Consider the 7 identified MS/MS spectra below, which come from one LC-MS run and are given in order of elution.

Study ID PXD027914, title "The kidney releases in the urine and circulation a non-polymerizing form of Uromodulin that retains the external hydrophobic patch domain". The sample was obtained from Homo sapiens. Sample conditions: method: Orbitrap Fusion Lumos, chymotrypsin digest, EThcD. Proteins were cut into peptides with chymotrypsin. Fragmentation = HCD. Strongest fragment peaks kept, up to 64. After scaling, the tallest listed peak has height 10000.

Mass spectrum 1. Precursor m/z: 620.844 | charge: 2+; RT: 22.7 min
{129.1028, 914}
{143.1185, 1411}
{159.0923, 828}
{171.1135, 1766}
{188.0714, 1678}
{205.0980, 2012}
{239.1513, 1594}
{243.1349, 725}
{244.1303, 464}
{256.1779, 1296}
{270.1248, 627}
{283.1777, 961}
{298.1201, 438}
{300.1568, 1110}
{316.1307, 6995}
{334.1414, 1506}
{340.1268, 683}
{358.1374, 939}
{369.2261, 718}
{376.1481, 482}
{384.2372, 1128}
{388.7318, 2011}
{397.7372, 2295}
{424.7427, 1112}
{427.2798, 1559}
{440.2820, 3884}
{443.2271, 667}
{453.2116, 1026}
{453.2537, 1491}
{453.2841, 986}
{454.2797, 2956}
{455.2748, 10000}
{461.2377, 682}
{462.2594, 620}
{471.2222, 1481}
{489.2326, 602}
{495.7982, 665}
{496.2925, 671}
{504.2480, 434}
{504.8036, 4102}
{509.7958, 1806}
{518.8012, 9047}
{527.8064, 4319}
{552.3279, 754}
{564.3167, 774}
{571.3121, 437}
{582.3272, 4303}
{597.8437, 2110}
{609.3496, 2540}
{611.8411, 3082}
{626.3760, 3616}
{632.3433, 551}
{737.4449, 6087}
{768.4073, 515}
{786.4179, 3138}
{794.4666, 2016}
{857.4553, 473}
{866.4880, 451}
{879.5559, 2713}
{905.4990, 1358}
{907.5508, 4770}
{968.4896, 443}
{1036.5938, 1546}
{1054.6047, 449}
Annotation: internal-GL-CO = 143.12; immonium W = 159.09; internal-GL = 171.11; y1 = 205.10; b2-NH3 = 239.15; internal-LE = 243.13; b2 = 256.18; internal-PGK = 283.18; internal-GLE = 300.16; y2-H2O = 316.13; y2 = 334.14; b7++ = 369.23; b3 = 384.24; b8-H2O++ = 388.73; b8++ = 397.74; a4 = 427.28; internal-PGKGL = 453.28; b9++ = 454.28; b4 = 455.27; y4 = 504.25; b10-H2O++ = 509.80; b10++ = 518.80; b5 = 552.33; y10++ = 571.31; internal-PGKGLE = 582.33; b6 = 609.35; precursor-H2O++ = 611.84; y5 = 632.34; b7 = 737.44; y7-H2O = 768.41; y7 = 786.42; b8 = 794.47; y8 = 857.46; a9 = 879.56; b9 = 907.55; y9-NH3 = 968.49; b10 = 1036.59
Likeliest peptide: VRQAPGKGLEW, almost certain, 99%
Modifications: none | Chemical formula: C56H89N17O15 | Monoisotopic mass: 1239.6724 Da | Intensity explained: 70% | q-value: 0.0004

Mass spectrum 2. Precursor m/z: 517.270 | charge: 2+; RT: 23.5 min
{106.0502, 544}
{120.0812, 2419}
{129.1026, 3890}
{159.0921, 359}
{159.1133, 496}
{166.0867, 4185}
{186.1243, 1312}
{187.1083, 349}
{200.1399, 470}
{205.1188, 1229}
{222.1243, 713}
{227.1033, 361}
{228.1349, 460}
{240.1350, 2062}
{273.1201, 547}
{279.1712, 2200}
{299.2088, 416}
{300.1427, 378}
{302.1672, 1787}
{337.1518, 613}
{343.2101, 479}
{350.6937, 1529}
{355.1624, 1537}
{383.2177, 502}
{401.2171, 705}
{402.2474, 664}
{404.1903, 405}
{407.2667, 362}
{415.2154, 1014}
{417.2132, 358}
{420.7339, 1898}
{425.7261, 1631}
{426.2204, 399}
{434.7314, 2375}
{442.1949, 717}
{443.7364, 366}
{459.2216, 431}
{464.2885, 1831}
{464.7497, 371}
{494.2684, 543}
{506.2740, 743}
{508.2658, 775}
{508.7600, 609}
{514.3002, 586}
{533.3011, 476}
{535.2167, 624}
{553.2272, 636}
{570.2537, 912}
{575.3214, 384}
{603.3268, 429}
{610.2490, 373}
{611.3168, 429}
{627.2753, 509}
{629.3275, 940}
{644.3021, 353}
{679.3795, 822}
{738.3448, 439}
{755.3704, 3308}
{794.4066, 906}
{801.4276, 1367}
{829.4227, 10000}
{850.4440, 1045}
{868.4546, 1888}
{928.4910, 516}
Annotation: immonium F = 120.08; y1 = 166.09; internal-GK = 186.12; b2-H2O = 222.12; b2 = 240.14; internal-SQG = 273.12; y2 = 279.17; internal-GKL = 299.21; b3-H2O = 337.15; b3 = 355.16; internal-SQGK = 401.22; y3 = 407.27; b8-H2O++ = 425.73; b8-NH3++ = 426.22; b8++ = 434.73; b4 = 442.19; internal-KDSQ = 459.22; y4 = 464.29; precursor-H2O++ = 508.27; precursor-NH3++ = 508.76; b5-NH3 = 553.23; b5 = 570.25; y5-NH3 = 575.32; b6-NH3 = 610.25; b6 = 627.28; y6 = 679.38; b7-NH3 = 738.34; b7 = 755.37; y7 = 794.41; b8-H2O = 850.44; b8 = 868.45
Likeliest peptide: [Gln->pyro-Glu]-QKDSQGKLF, almost certain, 99%
Modifications: cyclisation to pyroglutamate on the N-terminus | Chemical formula: C46H72N12O15 | Monoisotopic mass: 1032.5240 Da | Intensity explained: 51% | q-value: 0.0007 | Protein match: Fructose-bisphosphate aldolase B (ALDOB, P05062)

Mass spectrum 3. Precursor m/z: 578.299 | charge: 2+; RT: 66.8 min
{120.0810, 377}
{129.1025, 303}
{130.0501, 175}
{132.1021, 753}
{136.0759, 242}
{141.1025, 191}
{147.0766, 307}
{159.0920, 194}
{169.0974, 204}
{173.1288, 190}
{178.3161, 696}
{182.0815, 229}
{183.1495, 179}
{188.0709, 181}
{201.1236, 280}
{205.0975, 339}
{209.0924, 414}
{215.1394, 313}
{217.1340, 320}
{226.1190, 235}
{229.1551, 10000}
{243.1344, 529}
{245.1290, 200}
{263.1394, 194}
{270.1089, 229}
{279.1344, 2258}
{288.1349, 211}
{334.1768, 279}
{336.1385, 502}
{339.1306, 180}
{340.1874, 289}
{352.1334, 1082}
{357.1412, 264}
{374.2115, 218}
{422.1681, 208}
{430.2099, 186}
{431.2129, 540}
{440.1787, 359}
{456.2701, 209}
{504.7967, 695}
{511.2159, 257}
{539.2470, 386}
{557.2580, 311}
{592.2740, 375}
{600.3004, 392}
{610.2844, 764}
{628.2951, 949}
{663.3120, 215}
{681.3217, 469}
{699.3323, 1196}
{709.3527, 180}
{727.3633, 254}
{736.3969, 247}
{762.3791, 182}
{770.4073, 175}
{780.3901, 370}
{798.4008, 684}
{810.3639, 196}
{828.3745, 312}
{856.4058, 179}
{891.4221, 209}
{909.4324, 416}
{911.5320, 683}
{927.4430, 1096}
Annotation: y1 = 132.10; a2 = 141.10; b2 = 169.10; internal-TV-CO = 173.13; internal-TV = 201.12; y2 = 229.16; internal-PDG = 270.11; y3-H2O = 340.19; internal-PDGS = 357.14; b6-H2O = 511.22; internal-PDGSTV = 557.26; a7 = 600.30; b7-H2O = 610.28; b7 = 628.30; b8-H2O = 681.32; b8 = 699.33; a9 = 770.41; b9-H2O = 780.39; b9 = 798.40; b10-H2O = 909.43; b10 = 927.44
Likeliest peptide: APDGSTVAVEPL, almost certain, 99%
Modifications: none | Chemical formula: C50H82N12O19 | Monoisotopic mass: 1154.5819 Da | Intensity explained: 55% | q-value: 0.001 | Protein match: N-acetylmuramoyl-L-alanine amidase (PGLYRP2, Q96PD5)

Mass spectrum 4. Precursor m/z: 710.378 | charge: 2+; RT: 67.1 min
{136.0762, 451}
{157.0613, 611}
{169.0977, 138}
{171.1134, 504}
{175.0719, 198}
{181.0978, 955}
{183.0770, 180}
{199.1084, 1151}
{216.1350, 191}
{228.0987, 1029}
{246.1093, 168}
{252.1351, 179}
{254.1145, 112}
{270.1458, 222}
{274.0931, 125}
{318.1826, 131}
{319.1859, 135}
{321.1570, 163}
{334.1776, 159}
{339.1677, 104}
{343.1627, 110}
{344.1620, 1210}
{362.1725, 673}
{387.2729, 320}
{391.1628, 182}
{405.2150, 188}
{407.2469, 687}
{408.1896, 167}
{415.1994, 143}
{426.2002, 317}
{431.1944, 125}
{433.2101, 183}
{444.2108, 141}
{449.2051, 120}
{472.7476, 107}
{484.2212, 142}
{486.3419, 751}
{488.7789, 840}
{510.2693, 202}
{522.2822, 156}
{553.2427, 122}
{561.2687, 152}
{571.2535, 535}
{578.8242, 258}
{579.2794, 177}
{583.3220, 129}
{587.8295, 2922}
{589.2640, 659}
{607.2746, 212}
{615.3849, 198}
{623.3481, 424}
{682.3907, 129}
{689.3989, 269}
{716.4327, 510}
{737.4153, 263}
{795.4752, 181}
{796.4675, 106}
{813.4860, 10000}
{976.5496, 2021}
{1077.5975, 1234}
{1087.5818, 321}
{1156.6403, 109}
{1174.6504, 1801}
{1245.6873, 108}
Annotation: immonium Y = 136.08; b2-H2O = 157.06; internal-AP = 169.10; internal-PT-CO = 171.11; b2 = 175.07; internal-PT-H2O = 181.10; internal-PT = 199.11; b3-H2O = 228.10; b3 = 246.11; internal-APT-H2O = 252.14; internal-APT = 270.15; b4 = 343.16; internal-PTY-H2O = 344.16; internal-PTY = 362.17; y3 = 387.27; y7++ = 407.25; b5-H2O = 426.20; internal-APTY = 433.21; b5 = 444.21; y4 = 486.34; y8++ = 488.78; y10-H2O++ = 578.82; a6 = 579.28; internal-PTEVR = 583.32; y10++ = 587.83; b6-H2O = 589.26; b6 = 607.27; y5 = 615.38; y11++ = 623.35; internal-PTEVRV = 682.39; y6 = 716.43; y7-H2O = 795.48; y7 = 813.49; y8 = 976.55; y9 = 1077.60; y10-H2O = 1156.64; y10 = 1174.65; y11 = 1245.69
Likeliest peptide: SSAPTYPTEVRVL, almost certain, 99%
Modifications: none | Chemical formula: C63H102N16O21 | Monoisotopic mass: 1418.7405 Da | Intensity explained: 87% | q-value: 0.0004 | Protein match: Protocadherin Fat 4 (FAT4, Q6V0I7)

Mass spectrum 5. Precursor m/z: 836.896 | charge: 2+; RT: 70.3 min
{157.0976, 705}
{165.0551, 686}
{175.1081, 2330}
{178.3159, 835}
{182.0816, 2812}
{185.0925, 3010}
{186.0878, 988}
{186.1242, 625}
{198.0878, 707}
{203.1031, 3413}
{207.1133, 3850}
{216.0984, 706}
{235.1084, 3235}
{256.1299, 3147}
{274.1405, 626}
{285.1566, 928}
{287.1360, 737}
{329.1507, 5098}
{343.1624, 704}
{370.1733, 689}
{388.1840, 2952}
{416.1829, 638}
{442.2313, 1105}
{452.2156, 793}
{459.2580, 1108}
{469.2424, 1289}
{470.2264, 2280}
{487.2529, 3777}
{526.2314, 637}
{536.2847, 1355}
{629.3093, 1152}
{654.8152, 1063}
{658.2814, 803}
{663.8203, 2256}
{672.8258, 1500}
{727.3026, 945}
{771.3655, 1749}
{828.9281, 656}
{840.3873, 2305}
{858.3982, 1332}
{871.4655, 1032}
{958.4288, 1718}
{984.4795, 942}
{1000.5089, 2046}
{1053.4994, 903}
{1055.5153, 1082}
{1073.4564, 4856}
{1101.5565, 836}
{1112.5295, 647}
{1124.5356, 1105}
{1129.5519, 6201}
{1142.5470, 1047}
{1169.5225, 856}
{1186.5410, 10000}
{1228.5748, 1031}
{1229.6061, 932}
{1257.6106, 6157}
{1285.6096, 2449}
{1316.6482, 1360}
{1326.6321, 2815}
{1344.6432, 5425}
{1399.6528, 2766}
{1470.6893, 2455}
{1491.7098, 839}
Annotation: a2 = 175.11; y1 = 182.08; b2-H2O = 185.09; internal-AN = 186.09; internal-QS-H2O = 198.09; b2 = 203.10; internal-SF-CO = 207.11; internal-QS = 216.10; internal-SF = 235.11; b3-H2O = 256.13; b3 = 274.14; internal-ANV = 285.16; internal-TAN = 287.14; y2 = 329.15; b4-H2O = 370.17; b4 = 388.18; y3 = 416.18; internal-NVID = 442.23; a5 = 459.26; b5-H2O = 469.24; b5-NH3 = 470.23; b5 = 487.25; y4-H2O = 526.23; b11++ = 629.31; b12-H2O++ = 663.82; b12++ = 672.83; b8 = 871.47; y7 = 958.43; b9 = 1000.51; y8 = 1073.46; a10 = 1101.56; b10-NH3 = 1112.53; b10 = 1129.55; y9-NH3 = 1169.52; y9 = 1186.54; b11 = 1257.61; y10 = 1285.61; a12 = 1316.65; b12-H2O = 1326.63; b12 = 1344.64; y11 = 1399.65; y12 = 1470.69; b13 = 1491.71
Likeliest peptide: TTANVIDREEQSFY, almost certain, 99%
Modifications: none | Chemical formula: C72H109N19O27 | Monoisotopic mass: 1671.7740 Da | Intensity explained: 83% | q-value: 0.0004 | Protein match: Protocadherin Fat 4 (FAT4, Q6V0I7)

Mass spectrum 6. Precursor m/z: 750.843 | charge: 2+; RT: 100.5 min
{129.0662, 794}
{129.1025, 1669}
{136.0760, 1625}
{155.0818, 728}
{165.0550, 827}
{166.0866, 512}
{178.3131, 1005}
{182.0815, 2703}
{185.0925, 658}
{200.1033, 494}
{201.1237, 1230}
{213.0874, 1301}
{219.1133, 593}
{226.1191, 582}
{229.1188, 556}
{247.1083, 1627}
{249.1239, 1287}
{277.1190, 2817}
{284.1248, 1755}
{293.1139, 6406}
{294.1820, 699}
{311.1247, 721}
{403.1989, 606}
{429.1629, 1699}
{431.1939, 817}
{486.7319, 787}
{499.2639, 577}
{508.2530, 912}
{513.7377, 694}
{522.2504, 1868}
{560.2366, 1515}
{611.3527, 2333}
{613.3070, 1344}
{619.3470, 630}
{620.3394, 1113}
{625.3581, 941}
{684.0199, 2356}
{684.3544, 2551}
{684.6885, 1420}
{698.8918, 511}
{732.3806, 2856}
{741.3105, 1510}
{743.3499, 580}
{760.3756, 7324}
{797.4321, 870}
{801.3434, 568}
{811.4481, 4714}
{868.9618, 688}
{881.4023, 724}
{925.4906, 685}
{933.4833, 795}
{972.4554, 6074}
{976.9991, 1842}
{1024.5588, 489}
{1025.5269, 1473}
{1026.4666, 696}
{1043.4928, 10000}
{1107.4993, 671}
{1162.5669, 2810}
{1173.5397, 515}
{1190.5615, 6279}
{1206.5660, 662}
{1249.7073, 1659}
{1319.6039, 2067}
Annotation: immonium Y = 136.08; y1 = 182.08; internal-PD-CO = 185.09; a2 = 201.12; internal-PD = 213.09; internal-AF = 219.11; b2 = 229.12; internal-FE-CO = 249.12; internal-FE = 277.12; internal-PDA = 284.12; y2-H2O = 293.11; y2 = 311.12; internal-FPDA = 431.19; b8++ = 486.73; b4 = 499.26; b9-NH3++ = 513.74; b9++ = 522.25; internal-PDAFE = 560.24; b5 = 613.31; a6 = 732.38; y6 = 741.31; b6-NH3 = 743.35; b6 = 760.38; b8 = 972.46; b9-NH3 = 1026.47; b9 = 1043.49; a10 = 1162.57; b10-NH3 = 1173.54; b10 = 1190.56; b11 = 1319.60
Likeliest peptide: DLNRNFPDAFEY, almost certain, 99%
Modifications: none | Chemical formula: C68H93N17O22 | Monoisotopic mass: 1499.6681 Da | Intensity explained: 64% | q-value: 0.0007 | Protein match: Carboxypeptidase M (CPM, P14384)

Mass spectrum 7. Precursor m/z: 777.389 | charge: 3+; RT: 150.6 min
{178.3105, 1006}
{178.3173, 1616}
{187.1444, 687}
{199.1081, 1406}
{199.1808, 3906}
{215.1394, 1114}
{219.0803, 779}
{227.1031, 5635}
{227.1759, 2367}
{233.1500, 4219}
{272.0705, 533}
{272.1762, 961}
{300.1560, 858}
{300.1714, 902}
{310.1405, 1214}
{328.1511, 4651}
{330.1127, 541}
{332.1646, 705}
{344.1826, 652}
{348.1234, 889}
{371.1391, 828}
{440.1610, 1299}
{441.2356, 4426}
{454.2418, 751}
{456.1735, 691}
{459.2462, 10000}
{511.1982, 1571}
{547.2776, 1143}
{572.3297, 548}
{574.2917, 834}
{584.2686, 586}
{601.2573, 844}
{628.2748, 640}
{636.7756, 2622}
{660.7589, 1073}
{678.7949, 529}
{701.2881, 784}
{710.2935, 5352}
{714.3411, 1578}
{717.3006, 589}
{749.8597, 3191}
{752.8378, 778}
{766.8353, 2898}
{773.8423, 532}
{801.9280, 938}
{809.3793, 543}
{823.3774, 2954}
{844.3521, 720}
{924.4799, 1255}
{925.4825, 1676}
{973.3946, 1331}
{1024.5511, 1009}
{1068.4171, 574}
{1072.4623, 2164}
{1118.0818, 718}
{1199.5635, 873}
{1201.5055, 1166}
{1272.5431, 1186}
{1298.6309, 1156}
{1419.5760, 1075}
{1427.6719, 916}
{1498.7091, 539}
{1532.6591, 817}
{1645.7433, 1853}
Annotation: a2 = 199.18; y2-H2O = 215.14; b2 = 227.18; y2 = 233.15; internal-VEA = 300.16; internal-PET-H2O = 310.14; internal-PET = 328.15; internal-EAM[Oxidation]-H2O = 330.11; internal-AM[Oxidation]L = 332.16; y3-H2O = 344.18; internal-EAM[Oxidation] = 348.12; y4-H2O = 441.24; internal-PDQD = 456.17; y4 = 459.25; y5 = 572.33; internal-PDQDK = 584.27; b12++ = 714.34; b13++ = 749.86; b14++ = 823.38; b10 = 1199.56; b11 = 1298.63; b12 = 1427.67; b13 = 1498.71; b14 = 1645.74
Likeliest peptide: ILPDQDKMEEVEAM[Oxidation]LLPETL, highly likely, 90%
Modifications: oxidation on M14 | Chemical formula: C101H168N22O36S2 | Monoisotopic mass: 2329.1433 Da | Intensity explained: 49% | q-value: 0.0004 | Protein match: Alpha-1-antichymotrypsin (SERPINA3, P01011)